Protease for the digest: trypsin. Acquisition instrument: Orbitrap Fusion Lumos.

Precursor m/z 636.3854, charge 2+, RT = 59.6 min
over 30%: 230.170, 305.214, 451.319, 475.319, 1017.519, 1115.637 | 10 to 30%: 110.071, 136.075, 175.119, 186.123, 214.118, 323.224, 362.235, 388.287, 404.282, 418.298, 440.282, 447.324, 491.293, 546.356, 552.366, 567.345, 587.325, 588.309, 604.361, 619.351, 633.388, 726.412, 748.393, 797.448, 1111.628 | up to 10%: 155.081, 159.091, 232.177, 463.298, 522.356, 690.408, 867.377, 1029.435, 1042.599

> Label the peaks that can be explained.
cleaved tag = 305.21 | b1 = 362.24 | a2 = 447.32 | y1 = 451.32 | b2 = 475.32 | b3 = 546.36 | b4 = 633.39 | b5 = 690.41 | y4 = 726.41 | y5 = 797.45

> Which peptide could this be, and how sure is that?
- [+304.2071]-GIASGMK[+304.2071] (99%)

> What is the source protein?
Ephrin type-A receptor 6 (Epha6, Q62413), residues 780 to 786 (shared; other genes: 3).

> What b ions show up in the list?
b1, b2, b3, b4 and b5.

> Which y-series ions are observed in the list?
y1, y4 and y5.

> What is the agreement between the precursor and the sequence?
The calculated m/z equals 636.3855; accordingly, the error equals -0.2 ppm.